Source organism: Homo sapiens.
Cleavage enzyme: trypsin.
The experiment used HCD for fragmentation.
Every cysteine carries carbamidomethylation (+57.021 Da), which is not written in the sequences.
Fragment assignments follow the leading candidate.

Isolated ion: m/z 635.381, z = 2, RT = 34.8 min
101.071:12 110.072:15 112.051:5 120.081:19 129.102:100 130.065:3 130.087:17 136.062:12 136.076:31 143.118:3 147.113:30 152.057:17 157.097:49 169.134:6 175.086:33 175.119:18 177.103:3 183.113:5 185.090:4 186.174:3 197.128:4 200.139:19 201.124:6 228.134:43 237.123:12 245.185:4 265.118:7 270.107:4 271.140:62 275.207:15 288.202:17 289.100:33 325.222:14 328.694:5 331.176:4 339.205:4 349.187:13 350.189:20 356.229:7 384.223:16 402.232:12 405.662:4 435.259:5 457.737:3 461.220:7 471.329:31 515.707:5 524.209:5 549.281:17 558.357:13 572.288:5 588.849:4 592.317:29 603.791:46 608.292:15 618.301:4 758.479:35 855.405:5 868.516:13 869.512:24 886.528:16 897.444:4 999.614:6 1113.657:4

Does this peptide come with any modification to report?
Reportable modification: yes; carbamylation on the N-terminus.

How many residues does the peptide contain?
Residues: 11.

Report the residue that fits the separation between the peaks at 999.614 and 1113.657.
The two peaks differ by 114.043; this matches asparagine (N), residue mass 114.043.

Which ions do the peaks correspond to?
147.11  y1
275.21  y2
471.33  y4
558.36  y5
758.48  y7
886.53  y8
999.61  y9
1113.66  y10
157.10  b1
271.14  b2
384.22  b3
130.09  y1-NH3
868.52  y8-H2O
869.51  y8-NH3
435.26  y8-NH3²⁺
129.10  a1
356.23  a3
169.13  internal-PV-CO
183.11  internal-SL-H2O
185.09  internal-SP
197.13  internal-PV
200.14  internal-NI-CO
201.12  internal-SL
228.13  internal-NI
325.22  internal-PVK
101.07  imm. Q

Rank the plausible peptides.
#1 (+43.01)-LNIQSLSPVKK - secure, 99%

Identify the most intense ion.
The ion a1 gives the peak at m/z 129.102; it corresponds to the first residue (L), charge 1+, minus CO.

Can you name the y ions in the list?
y1, y2, y4, y5, y7, y8, y9 and y10.

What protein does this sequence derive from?
Periaxin (PRX, Q9BXM0), residues 127 to 137.

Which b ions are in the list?
b1, b2 and b3.